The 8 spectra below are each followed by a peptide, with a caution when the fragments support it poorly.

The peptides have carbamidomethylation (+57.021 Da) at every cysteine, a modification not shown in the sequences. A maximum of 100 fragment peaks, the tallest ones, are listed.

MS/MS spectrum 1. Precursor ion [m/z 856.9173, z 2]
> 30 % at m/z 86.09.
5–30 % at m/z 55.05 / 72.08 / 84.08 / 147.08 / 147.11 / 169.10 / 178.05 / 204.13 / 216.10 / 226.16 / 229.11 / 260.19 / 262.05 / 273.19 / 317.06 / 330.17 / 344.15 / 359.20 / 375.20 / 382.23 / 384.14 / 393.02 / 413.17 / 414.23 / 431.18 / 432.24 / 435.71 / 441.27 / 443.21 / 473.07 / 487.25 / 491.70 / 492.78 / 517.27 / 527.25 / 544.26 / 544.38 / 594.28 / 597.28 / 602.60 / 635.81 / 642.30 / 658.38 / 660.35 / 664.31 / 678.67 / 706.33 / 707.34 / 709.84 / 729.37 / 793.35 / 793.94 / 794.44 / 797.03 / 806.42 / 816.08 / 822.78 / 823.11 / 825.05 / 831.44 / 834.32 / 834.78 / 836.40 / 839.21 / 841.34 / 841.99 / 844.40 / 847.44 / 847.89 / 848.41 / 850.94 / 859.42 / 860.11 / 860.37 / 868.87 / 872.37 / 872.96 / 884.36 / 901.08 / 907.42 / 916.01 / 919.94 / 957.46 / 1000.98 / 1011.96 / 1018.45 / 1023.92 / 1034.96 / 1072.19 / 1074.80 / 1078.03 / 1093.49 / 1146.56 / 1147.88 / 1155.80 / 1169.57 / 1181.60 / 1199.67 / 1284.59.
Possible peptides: {"VDIDTPDLDIEGPEGK": "high, 90%"}
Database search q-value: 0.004
Measured neutral mass: 1711.820 Da
Explained peaks: 86.09 [immonium L/I], 1169.57 [y11], 72.08 [immonium V], 635.81 [y12^2], 487.25 [y5], 848.41 [p-17^2], 344.15 [DID internal], 147.11 [y1], 443.21 [b4], 844.40 [y8], 413.17 [EGPE internal], 544.26 [b5], 729.37 [y7]

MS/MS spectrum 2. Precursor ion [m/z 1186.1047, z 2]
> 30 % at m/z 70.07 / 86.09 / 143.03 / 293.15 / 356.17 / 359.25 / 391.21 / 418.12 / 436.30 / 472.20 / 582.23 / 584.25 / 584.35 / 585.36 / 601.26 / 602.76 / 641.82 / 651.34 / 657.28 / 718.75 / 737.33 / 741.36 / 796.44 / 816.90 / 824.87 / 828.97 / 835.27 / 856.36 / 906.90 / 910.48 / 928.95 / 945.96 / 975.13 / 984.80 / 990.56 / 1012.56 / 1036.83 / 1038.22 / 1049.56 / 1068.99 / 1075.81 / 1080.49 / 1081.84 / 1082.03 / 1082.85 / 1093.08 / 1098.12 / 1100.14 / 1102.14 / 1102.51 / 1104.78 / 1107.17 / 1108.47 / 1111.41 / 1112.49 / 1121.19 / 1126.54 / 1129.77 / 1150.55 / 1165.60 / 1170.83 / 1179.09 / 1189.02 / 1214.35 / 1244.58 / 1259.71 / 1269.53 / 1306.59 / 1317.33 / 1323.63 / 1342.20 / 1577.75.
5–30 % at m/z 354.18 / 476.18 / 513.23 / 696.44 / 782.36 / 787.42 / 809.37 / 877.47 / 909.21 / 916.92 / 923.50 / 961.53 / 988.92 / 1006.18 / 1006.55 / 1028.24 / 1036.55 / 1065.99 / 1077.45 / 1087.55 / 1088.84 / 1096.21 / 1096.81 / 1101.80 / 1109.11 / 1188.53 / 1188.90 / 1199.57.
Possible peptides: {"AGAEAEAGAGAGAGAPLPGVPDPGAALR": "low, 60%", "anything else": "low, 40%"}
Measured neutral mass: 2370.195 Da
Explained peaks: 1112.49 [b15], 1049.56 [y11], 70.07 [immonium P], 1259.71 [y13], 86.09 [immonium L/I], 584.35 [y6], 796.44 [y8], 657.28 [b8], 877.47 [y21-18^2]

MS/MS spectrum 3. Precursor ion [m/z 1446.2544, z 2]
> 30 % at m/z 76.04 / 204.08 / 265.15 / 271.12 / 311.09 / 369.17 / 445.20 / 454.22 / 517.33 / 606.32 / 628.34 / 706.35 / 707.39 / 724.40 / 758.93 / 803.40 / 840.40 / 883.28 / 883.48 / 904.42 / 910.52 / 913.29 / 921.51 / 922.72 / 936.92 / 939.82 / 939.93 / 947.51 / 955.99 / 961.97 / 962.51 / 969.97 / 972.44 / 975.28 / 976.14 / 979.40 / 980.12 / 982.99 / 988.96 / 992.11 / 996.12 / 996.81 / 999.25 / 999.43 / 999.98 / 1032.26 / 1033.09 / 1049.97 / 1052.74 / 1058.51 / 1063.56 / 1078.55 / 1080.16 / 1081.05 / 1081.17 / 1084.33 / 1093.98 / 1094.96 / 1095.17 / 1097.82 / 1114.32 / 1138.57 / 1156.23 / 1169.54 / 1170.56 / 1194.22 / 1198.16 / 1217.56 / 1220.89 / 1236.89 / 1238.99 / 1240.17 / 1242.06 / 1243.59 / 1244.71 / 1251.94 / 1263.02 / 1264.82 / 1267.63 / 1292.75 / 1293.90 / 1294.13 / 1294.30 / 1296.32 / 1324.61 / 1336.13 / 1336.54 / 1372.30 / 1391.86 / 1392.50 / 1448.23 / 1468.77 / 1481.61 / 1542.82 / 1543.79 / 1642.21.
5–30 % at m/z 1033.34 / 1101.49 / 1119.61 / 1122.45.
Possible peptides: {"QLVSEAIAAGIFNDLGSGSNIDLCVISK": "low, 55%", "anything else": "low, 45%"}
Measured neutral mass: 2890.494 Da
Explained peaks: 606.32 [y5], 1542.82 [b15], 628.34 [b6], 883.48 [b9], 1267.63 [y25-17^2], 947.51 [y8]

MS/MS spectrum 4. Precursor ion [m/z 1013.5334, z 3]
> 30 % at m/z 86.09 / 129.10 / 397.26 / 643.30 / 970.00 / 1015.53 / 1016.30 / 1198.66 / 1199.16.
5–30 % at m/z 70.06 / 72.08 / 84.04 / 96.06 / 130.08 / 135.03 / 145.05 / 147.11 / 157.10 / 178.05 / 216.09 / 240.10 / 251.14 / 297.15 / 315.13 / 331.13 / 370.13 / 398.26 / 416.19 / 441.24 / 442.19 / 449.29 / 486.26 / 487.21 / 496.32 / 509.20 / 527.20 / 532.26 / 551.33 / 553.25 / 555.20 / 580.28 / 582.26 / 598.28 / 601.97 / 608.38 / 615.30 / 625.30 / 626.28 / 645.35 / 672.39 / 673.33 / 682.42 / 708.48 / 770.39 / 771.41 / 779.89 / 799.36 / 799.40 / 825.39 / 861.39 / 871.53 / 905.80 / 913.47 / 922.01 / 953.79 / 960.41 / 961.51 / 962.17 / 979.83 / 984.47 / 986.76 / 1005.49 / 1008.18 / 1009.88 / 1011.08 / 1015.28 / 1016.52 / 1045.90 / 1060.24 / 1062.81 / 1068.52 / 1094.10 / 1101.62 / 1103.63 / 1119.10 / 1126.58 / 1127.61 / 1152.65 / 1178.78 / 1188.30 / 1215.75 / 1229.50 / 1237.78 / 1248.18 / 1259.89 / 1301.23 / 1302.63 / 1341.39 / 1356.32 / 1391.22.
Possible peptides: {"GVGDSQVPEIDRTELVELTEYLVVHLK": "high, 90%"}
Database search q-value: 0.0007
Measured neutral mass: 3037.578 Da
Explained peaks: 1199.16 [y20^2 isotope], 1198.66 [y20^2], 643.30 [b7], 397.26 [y3], 129.10 [a2], 157.10 [b2], 72.08 [immonium V], 626.28 [b7-17], 1101.62 [y9], 625.30 [b7-18], 496.32 [y4], 871.53 [y7], 1248.18 [y21^2], 708.48 [y6], 961.51 [y25^3], 551.33 [y9^2], 672.39 [y11^2], 416.19 [b5], 331.13 [DSQ internal], 527.20 [b6-17], 70.06 [immonium P], 84.04 [immonium E-18]

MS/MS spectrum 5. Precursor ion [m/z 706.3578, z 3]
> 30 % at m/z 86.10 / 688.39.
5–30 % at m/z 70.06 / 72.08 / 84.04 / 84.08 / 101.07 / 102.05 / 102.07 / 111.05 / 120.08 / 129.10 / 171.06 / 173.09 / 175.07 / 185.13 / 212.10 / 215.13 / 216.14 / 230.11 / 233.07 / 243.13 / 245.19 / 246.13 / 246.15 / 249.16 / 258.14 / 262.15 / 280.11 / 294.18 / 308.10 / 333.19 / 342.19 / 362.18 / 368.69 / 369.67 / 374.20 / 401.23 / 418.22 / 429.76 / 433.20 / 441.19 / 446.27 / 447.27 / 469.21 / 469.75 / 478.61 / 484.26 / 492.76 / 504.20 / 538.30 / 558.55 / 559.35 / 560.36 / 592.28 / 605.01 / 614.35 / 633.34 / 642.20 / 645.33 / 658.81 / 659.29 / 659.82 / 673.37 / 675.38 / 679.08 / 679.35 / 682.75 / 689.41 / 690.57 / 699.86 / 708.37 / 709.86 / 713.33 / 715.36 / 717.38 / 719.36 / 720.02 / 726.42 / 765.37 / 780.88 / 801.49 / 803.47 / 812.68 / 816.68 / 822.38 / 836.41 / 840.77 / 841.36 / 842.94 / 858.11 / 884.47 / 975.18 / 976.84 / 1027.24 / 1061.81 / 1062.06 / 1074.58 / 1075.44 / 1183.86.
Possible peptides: {"EAIKGAGTDEACLIEILASR": "high, 90%"}
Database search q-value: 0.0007
Measured neutral mass: 2116.052 Da
Explained peaks: 86.10 [immonium L/I], 688.39 [y6], 446.27 [y4], 84.04 [immonium E-18], 559.35 [y5], 333.19 [y3], 836.41 [b16^2], 801.49 [y7], 173.09 [a2], 230.11 [AGT internal], 102.05 [a1], 262.15 [y2], 765.37 [y14-18^2], 658.81 [b13^2], 715.36 [b14^2], 1074.58 [y9]

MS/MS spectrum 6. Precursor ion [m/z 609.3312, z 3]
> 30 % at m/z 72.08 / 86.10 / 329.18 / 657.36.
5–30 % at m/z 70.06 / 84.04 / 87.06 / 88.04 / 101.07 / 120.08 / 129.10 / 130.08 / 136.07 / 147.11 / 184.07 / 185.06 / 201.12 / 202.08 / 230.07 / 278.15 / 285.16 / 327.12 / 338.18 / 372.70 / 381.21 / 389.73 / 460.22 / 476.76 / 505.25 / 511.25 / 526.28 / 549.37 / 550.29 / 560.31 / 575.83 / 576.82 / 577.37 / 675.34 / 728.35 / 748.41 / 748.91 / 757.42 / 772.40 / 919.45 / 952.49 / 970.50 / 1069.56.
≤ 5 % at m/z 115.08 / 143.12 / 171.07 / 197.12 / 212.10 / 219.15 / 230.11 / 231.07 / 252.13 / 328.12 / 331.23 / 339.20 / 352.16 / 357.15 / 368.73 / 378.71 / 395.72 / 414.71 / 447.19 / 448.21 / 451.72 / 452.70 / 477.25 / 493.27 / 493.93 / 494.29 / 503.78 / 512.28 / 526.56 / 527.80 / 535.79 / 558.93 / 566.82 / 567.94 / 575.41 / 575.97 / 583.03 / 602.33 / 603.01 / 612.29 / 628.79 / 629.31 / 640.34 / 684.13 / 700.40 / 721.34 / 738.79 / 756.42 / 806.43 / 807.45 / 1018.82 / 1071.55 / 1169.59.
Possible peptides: no reliable match
Measured neutral mass: 1824.972 Da

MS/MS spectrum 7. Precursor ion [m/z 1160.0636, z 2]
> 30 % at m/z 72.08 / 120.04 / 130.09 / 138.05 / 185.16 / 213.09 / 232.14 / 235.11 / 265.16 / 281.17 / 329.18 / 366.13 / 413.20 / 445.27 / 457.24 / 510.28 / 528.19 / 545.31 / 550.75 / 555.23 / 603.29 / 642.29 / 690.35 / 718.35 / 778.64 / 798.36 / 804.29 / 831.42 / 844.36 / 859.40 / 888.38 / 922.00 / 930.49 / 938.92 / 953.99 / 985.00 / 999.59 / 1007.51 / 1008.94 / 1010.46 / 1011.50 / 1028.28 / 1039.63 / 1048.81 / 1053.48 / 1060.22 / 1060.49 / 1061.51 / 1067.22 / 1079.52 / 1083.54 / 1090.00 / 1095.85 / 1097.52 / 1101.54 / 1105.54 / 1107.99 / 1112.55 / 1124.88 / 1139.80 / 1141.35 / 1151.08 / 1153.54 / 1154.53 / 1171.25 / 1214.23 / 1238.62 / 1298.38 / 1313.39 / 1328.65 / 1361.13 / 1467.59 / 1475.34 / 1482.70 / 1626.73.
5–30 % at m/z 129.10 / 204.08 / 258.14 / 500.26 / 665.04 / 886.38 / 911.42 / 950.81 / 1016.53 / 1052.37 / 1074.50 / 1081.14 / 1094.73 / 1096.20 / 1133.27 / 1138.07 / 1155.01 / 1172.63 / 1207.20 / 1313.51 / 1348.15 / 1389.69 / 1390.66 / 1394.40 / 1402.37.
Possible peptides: {"TPVDPHAIVPSNTDFAFSLYK": "high, 90%"}
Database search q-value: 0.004
Measured neutral mass: 2318.113 Da
Explained peaks: 930.49 [b9], 72.08 [immonium V], 690.35 [a7], 831.42 [b8], 718.35 [b7], 1011.50 [y18^2], 510.28 [y4], 953.99 [y17^2], 1151.08 [p-18^2], 413.20 [b4], 603.29 [y10^2], 130.09 [y1-17], 1389.69 [y12], 1074.50 [y9-17]

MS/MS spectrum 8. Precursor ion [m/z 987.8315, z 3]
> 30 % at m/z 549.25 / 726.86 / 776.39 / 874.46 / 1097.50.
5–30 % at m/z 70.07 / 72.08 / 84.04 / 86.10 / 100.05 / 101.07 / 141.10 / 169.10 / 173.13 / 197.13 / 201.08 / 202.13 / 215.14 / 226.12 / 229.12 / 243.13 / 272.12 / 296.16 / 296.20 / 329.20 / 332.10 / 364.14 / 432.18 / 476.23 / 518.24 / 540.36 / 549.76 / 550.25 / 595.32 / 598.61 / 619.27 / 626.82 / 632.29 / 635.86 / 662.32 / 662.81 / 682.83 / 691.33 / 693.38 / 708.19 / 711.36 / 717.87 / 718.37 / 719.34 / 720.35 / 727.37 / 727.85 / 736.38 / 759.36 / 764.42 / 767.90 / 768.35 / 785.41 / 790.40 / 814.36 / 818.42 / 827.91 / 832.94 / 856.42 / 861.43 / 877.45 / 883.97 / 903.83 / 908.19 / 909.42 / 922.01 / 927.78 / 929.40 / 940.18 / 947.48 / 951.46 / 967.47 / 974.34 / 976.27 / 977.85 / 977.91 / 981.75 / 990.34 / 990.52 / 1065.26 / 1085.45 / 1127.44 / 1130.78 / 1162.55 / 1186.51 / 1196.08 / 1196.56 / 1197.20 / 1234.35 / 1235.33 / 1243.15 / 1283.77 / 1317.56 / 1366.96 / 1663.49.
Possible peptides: {"EIAEAYLGHPVSNAVITVPAYFNDSQR": "high, 90%"}
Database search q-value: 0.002
Measured neutral mass: 2960.473 Da
Explained peaks: 1097.50 [y9], 776.39 [b15^2], 549.25 [y9^2], 874.46 [b17-18^2], 726.86 [b14^2], 72.08 [immonium V], 86.10 [immonium L/I], 70.07 [immonium P], 682.83 [b13-17^2], 215.14 [a2], 296.16 [b3-18], 790.40 [b7], 691.33 [b13^2], 101.07 [immonium Q], 929.40 [y7], 84.04 [immonium E-18], 832.94 [b16^2], 1196.56 [y10], 619.27 [y5], 243.13 [b2]

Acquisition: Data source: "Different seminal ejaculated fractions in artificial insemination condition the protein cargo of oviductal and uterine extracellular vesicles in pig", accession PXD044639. Sampled organism(s): Sus scrofa domesticus. Peptides were produced with trypsin as the protease. Precursor fragmentation: CID.